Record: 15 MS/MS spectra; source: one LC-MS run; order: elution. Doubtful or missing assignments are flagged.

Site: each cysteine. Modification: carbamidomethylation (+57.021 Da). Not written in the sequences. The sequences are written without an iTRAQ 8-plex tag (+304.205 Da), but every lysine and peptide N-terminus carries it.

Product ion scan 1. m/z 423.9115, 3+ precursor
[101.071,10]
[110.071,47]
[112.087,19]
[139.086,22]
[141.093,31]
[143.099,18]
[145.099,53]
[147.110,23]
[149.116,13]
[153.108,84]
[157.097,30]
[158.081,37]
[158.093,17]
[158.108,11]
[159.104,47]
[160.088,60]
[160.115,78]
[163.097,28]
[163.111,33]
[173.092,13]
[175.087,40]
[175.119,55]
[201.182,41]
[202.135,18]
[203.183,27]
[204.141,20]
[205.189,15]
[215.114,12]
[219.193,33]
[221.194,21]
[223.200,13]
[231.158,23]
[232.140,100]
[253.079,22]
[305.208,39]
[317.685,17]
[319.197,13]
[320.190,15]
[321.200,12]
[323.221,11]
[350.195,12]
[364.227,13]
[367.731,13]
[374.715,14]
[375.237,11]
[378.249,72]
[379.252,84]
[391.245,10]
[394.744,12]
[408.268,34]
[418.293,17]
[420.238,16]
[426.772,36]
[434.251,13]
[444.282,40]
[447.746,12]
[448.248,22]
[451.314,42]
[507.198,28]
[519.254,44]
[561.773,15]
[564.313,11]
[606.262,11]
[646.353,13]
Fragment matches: y1 (175.12) | y3 (375.24) | b1^2 (231.16) | b4^2 (374.72) | b5^2 (448.25) | y1-NH3 (158.09) | immonium R-NH3 (112.09)
Best match: RGETFVTR 35%

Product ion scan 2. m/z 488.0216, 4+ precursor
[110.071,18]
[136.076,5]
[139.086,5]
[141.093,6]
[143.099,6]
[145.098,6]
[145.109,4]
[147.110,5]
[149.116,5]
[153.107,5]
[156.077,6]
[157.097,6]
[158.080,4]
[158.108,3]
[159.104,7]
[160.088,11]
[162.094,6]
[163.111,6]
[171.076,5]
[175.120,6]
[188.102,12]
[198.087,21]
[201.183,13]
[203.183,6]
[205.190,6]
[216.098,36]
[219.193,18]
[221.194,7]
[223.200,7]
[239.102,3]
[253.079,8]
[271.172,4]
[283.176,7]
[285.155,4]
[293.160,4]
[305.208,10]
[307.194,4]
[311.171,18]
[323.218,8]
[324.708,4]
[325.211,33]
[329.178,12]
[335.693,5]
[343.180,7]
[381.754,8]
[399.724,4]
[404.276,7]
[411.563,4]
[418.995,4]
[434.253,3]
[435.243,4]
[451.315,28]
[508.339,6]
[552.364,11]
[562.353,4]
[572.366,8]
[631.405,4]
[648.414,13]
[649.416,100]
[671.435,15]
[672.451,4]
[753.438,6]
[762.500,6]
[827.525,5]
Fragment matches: y1 (451.32) | y2 (508.34) | y5 (753.44) | b4^2 (343.18) | b5^2 (399.72) | b6^2 (435.24) | immonium H (110.07)
Best match: GHDAIAQAQSGTGK 90%
Mods: only the fixed ones; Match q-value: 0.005; Order not fixed by the main ion series: G1-A4, Q7-Q9, S10-T12

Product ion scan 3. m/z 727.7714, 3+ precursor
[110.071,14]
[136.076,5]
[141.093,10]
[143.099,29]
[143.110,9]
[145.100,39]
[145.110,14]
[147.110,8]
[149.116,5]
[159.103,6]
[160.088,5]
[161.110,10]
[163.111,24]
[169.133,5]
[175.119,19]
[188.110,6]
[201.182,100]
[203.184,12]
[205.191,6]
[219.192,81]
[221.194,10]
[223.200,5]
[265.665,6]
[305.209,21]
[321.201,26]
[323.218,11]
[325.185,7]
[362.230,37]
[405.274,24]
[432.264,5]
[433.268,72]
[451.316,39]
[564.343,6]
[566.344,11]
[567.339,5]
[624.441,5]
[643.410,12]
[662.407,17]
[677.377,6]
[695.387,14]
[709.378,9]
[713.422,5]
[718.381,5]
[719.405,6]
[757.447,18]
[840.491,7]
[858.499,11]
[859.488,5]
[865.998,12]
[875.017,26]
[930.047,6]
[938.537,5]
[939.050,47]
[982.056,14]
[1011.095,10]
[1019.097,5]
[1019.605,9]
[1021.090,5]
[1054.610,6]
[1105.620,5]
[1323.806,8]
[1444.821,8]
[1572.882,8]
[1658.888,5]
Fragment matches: y1 (451.32) | y2 (566.34) | y3 (695.39) | y4^2 (564.34) | y6 (1323.81) | y6^2 (662.41) | y10^2 (875.02) | b1 (362.23) | b2 (433.27) | b4 (643.41) | b5 (757.45) | b6 (858.50) | b8 (1054.61) | b11^2 (866.00) | y3-H2O (677.38) | b6-H2O (840.49) | a2 (405.27) | PLN internal (325.19) | whole tag (305.21)
Best match: GAPLNTPVKEDK 99%
Mods: only the fixed ones; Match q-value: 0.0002; Order not fixed by the main ion series: P3-L4, P7-V8

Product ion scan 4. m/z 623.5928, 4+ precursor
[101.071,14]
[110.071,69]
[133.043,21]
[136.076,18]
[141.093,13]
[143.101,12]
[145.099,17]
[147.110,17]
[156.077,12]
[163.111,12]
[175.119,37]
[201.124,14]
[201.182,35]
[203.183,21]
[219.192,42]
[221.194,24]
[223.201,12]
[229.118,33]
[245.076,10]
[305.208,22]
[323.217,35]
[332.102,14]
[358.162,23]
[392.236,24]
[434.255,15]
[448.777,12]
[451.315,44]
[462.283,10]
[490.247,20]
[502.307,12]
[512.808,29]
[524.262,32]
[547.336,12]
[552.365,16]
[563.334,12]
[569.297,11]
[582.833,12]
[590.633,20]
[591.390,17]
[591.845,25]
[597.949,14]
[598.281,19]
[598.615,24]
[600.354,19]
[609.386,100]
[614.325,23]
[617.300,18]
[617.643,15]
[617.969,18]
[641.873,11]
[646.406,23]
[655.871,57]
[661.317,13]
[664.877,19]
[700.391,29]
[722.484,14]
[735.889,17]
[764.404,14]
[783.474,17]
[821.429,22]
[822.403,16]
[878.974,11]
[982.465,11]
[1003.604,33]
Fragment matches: y1 (451.32) | y2 (552.37) | y3 (609.39) | y4 (722.48) | b1 (434.26) | b2 (547.34) | b3 (646.41) | b4 (783.47) | b4^2 (392.24) | b5^2 (448.78) | b6^2 (512.81) | b7^2 (563.33) | b8^2 (591.85) | b9^2 (655.87) | b10^2 (735.89) | b11^2 (764.40) | b12^2 (821.43) | y7-H2O (1003.60) | b8-H2O^2 (582.83) | CGN internal (332.10) | immonium Q (101.07) | immonium H (110.07) | immonium C(cam) (133.04)
Best match: EIVHIQTGQCGNQIGTK 99%
Mods: only the fixed ones; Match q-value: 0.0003; Order not fixed by the main ion series: none

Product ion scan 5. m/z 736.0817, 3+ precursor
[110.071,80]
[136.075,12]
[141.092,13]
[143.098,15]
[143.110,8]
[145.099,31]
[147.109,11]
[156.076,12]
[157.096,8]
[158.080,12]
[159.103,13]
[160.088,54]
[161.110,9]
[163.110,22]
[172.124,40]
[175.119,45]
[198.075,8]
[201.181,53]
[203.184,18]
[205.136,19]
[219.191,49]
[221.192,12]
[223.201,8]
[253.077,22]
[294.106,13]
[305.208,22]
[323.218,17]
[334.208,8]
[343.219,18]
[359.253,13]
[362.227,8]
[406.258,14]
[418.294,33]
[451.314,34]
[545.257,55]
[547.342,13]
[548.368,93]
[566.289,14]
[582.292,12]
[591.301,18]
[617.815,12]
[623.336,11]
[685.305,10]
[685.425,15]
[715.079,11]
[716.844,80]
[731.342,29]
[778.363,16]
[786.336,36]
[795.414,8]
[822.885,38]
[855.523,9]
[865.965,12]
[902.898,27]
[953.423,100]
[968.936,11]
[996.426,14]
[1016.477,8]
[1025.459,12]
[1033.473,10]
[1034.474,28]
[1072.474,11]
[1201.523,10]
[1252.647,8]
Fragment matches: y1 (451.31) | y2 (548.37) | y3 (685.43) | y3^2 (343.22) | y5 (855.52) | b1 (418.29) | b2 (547.34) | b4 (795.41) | b9 (1252.65) | immonium H (110.07) | whole tag (305.21)
Best match: IETM(ox)LGDTAVAVHPK 99%
Mods: oxidation on M4; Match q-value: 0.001; Order not fixed by the main ion series: T3-M4, L5-A9, A11-V12

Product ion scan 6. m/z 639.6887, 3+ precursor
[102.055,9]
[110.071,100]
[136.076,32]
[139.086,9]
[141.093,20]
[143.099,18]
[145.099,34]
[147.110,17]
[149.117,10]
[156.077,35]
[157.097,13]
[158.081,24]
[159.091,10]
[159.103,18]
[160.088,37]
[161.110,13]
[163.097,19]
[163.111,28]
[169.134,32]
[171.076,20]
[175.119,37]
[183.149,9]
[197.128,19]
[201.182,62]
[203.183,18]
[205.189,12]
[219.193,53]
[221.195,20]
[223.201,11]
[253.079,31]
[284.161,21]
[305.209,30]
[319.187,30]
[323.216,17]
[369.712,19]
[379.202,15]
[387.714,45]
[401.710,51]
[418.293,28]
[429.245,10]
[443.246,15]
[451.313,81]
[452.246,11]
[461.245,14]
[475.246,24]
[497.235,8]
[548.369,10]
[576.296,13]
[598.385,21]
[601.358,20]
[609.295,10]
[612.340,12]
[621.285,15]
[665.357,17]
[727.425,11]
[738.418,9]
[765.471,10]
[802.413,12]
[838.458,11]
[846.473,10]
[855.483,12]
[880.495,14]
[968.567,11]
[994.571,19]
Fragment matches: y1 (451.31) | y2 (598.39) | y3 (727.43) | y4 (855.48) | y5 (968.57) | b1 (452.25) | b3 (665.36) | b4 (802.41) | b4^2 (401.71) | b5^2 (475.25) | y4-NH3 (838.46) | b3-CH4SO (601.36) | b4-CH4SO (738.42) | immonium E (102.06) | immonium H (110.07) | whole tag (305.21)
Best match: M(ox)VNHFIQEFK 99%
Mods: oxidation on M1; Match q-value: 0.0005; Order not fixed by the main ion series: V2-N3

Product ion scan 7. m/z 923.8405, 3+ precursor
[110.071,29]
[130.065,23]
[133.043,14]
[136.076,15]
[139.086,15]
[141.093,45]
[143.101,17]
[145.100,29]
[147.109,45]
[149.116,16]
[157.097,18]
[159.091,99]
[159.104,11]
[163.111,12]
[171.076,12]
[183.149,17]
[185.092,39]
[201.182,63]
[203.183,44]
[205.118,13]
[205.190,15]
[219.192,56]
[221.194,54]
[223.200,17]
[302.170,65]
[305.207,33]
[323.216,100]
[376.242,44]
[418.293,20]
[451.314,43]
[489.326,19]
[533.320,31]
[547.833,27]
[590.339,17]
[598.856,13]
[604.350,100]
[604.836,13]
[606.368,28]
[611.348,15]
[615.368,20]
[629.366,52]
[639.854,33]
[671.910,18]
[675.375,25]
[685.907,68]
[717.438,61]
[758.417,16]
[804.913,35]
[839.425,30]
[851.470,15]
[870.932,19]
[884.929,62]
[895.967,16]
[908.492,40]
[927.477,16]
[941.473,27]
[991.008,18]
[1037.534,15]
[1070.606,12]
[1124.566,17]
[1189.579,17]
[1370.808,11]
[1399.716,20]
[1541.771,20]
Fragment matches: y1 (451.31) | y2 (611.35) | y3 (758.42) | y8 (1189.58) | y10 (1399.72) | b1 (418.29) | b2 (533.32) | b4^2 (547.83) | b5^2 (629.37) | b6 (1370.81) | b6^2 (685.91) | y5-NH3 (941.47) | immonium C(cam) (133.04) | immonium Y (136.08)
Best match: LDKEYLPISGSAEFCK 99%
Mods: only the fixed ones; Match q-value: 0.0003; Order not fixed by the main ion series: K3-E4, P7-I8, S9-E13

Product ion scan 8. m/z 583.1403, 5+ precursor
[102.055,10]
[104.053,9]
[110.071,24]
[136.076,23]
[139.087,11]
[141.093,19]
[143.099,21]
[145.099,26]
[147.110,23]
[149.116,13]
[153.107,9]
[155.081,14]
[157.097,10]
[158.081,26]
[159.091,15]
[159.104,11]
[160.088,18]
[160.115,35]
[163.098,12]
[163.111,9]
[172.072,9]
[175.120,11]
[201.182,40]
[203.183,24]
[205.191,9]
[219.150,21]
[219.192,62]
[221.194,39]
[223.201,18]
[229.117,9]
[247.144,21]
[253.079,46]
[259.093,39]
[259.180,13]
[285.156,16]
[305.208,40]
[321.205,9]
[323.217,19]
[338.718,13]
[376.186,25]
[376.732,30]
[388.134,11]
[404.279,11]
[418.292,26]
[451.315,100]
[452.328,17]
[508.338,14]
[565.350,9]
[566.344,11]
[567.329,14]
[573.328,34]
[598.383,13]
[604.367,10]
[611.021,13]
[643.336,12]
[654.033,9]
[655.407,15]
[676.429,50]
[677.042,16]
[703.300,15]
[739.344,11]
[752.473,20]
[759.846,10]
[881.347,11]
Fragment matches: y1 (451.32) | y2 (598.38) | y3 (655.41) | y4^2 (376.73) | b3 (604.37) | b10^2 (643.34) | b11^3 (573.33) | b12^3 (611.02) | b13^3 (654.03) | immonium E (102.06) | immonium H (110.07)
Best match: GLEHTGGTLDKLESIPGFK 98%
Mods: only the fixed ones; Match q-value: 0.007; Order not fixed by the main ion series: G1-E3, H4-D10, S14-I15

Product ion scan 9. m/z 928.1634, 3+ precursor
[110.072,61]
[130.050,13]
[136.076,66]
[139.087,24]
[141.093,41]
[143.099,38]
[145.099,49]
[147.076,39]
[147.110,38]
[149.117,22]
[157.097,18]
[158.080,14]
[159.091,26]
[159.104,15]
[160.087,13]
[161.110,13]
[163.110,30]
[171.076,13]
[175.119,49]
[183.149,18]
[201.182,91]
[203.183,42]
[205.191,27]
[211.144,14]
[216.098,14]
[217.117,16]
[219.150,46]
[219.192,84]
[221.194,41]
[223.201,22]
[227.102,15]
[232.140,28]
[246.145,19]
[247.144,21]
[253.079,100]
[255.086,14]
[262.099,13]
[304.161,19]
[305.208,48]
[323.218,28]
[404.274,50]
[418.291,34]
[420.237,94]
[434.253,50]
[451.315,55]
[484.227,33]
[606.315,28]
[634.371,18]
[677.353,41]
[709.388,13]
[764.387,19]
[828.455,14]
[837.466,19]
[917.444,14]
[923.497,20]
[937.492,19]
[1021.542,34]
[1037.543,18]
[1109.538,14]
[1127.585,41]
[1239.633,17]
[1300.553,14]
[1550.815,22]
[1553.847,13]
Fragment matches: y1 (175.12) | y2 (304.16) | y7 (917.44) | y9 (1127.59) | y11^2 (837.47) | y13^2 (923.50) | y15^2 (1037.54) | b1 (434.25) | b4 (709.39) | b6 (937.49) | b8 (1109.54) | b10^2 (828.46) | immonium W (159.09)
Best match: EFGAIDGDNKPIWQVAEER 90%
Mods: only the fixed ones; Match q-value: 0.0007; Order not fixed by the main ion series: F2-A4, I5-D6, G7-D8, N9-K10, P11-I12, W13-E17

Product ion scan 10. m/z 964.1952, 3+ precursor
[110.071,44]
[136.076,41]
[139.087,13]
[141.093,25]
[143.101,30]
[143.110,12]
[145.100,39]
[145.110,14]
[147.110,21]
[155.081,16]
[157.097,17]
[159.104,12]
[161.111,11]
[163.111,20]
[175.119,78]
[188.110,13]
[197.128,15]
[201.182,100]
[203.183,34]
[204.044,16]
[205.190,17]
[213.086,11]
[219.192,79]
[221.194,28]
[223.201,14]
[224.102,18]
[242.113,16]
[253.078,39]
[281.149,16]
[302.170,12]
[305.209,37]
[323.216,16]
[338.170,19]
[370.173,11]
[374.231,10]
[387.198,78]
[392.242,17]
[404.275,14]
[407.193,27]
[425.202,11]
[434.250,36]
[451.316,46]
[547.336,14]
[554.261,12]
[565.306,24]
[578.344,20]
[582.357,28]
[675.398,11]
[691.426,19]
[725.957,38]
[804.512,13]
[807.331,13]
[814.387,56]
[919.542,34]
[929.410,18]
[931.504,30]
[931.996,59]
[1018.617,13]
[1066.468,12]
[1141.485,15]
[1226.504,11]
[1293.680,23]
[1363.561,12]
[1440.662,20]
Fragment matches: y1 (451.32) | y2 (582.36) | y9 (1440.66) | b1 (392.24) | b3 (578.34) | b4 (691.43) | b5 (804.51) | b6 (919.54) | b7 (1018.62) | b8^2 (725.96)
Best match: SSVLLDVKPWDDETDMK 99%
Mods: only the fixed ones; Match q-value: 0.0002; Order not fixed by the main ion series: S2-V3, P9-D15

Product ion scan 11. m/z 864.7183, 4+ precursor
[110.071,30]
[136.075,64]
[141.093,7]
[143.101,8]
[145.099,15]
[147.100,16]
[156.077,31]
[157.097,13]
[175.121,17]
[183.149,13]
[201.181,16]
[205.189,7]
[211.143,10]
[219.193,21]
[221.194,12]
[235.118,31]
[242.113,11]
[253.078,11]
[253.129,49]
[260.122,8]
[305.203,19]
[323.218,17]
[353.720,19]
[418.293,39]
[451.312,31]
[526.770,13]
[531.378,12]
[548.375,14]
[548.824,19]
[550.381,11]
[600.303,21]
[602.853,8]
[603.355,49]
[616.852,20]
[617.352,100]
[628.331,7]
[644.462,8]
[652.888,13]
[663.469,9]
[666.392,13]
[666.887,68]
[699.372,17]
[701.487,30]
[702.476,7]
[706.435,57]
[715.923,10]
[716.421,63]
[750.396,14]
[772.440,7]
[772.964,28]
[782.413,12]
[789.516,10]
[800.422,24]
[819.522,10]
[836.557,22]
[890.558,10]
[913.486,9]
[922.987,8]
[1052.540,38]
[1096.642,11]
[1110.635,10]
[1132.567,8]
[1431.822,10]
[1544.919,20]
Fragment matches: y1 (175.12) | y6 (706.44) | y6^2 (353.72) | y7 (819.52) | y8 (890.56) | y10 (1110.64) | b16-H2O^2 (913.49) | immonium H (110.07) | immonium Y (136.08)
Best match: TTGIVLDSGDGVSHTVPIYEGYALPHAILR 60%

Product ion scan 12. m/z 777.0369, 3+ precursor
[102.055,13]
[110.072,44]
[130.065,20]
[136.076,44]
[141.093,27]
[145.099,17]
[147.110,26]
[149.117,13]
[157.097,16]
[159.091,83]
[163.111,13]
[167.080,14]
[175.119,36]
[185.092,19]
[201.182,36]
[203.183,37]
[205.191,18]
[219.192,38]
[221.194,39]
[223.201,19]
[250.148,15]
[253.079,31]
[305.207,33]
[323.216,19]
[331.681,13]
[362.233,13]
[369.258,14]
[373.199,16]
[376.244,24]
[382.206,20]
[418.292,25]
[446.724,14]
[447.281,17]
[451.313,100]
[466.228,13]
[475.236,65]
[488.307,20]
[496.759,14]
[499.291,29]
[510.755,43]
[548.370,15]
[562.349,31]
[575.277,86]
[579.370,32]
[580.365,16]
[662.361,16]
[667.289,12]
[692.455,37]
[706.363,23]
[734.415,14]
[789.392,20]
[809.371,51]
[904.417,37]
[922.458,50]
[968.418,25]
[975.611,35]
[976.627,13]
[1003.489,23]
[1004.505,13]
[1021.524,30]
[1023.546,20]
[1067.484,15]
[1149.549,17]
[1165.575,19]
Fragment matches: y1 (175.12) | y5 (667.29) | y8 (968.42) | y9 (1067.48) | b1 (362.23) | b2 (499.29) | b2^2 (250.15) | b3 (662.36) | b3^2 (331.68) | b4^2 (382.21) | b5^2 (446.72) | b6^2 (475.24) | b7^2 (510.76) | b8 (1149.55) | b8^2 (575.28) | y7-CH4SO (789.39) | y8-CH4SO (904.42) | y9-CH4SO (1003.49) | b4-H2O^2 (373.20) | b6-H2O^2 (466.23) | immonium E (102.06) | immonium H (110.07) | immonium Y (136.08)
Best match: GHYTEGAELVDSVMDVM(ox)R 70% / GHYTEGAELVDSVM(ox)DVMR 30%
The site of the modification is ambiguous.

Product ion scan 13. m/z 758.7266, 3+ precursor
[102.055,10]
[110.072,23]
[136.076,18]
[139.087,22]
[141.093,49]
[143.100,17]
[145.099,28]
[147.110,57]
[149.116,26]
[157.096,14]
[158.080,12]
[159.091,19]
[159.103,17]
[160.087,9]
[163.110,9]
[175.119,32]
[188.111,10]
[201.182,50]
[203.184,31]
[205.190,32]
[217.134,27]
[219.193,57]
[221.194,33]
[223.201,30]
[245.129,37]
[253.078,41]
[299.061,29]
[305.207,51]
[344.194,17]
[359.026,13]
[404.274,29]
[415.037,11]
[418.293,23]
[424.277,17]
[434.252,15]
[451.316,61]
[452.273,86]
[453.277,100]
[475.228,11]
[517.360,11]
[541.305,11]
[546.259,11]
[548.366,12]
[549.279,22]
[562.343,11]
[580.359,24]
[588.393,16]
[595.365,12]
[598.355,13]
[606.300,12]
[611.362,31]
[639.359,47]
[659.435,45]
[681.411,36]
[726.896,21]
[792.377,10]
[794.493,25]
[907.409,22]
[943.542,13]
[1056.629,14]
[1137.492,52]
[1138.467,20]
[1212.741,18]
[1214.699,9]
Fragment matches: y1 (451.32) | y2 (580.36) | y3 (681.41) | y4 (794.49) | b1 (434.25) | b2 (549.28) | b3 (606.30) | b4 (792.38) | b5 (907.41) | b7 (1137.49) | y2-H2O (562.34) | immonium E (102.06) | immonium W (159.09)
Best match: EDGWDTEPFVLTEK 99%
Mods: only the fixed ones; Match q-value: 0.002; Order not fixed by the main ion series: T6-E7, P8-V10

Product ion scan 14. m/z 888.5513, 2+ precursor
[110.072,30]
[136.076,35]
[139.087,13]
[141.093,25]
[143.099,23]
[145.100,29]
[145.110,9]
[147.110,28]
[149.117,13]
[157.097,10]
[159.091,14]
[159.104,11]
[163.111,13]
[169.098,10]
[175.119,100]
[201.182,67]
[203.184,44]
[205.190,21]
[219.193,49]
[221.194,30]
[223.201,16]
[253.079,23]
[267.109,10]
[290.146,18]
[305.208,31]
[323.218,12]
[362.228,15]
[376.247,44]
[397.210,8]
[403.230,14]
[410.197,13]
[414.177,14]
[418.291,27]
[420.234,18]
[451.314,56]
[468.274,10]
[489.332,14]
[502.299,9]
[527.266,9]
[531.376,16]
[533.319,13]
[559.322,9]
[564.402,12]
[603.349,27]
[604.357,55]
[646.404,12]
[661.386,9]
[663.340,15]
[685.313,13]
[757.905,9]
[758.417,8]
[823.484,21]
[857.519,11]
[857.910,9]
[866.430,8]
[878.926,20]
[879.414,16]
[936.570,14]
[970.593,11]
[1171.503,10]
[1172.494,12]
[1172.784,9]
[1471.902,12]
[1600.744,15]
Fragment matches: y1 (451.31) | y2 (564.40) | b1 (376.25) | b2 (489.33) | b3 (604.36) | b4 (661.39) | b6 (857.52) | b7 (970.59)
Best match: ALDGPVLLELK 99%
Mods: only the fixed ones; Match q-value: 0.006; Order not fixed by the main ion series: P5-V6, L8-E9

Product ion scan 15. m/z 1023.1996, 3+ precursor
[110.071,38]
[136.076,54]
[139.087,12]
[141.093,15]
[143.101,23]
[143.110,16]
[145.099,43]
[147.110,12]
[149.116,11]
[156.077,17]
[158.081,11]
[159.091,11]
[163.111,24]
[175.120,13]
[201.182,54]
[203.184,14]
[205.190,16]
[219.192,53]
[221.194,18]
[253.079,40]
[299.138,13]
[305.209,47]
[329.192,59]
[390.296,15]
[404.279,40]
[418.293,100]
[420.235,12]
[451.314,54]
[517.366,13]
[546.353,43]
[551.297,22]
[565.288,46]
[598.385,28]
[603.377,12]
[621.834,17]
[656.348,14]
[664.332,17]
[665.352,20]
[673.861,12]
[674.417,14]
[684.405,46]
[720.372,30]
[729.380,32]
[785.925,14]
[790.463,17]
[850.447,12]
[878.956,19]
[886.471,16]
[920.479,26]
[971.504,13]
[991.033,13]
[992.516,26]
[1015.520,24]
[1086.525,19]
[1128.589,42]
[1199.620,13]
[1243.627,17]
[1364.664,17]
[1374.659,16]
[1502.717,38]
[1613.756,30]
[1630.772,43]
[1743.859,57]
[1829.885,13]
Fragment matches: y1 (451.31) | y2 (598.39) | y5 (971.50) | y6 (1086.53) | y7 (1199.62) | b1 (404.28) | b2 (517.37) | b8 (1128.59) | b10-NH3^2 (656.35) | b11-NH3^2 (720.37) | immonium H (110.07)
Best match: VLSANSDHLSQIEGLLDEEDFK 90%
Mods: only the fixed ones; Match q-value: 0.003; Order not fixed by the main ion series: S3-H8, L9-L15, E18-D20

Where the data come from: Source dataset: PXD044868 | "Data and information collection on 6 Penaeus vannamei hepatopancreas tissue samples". Organism: Penaeus vannamei. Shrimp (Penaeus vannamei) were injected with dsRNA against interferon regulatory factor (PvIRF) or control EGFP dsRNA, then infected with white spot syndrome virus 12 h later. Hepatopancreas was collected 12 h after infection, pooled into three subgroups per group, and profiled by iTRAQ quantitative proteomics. Digestion: trypsin. Run on Q Exactive HF.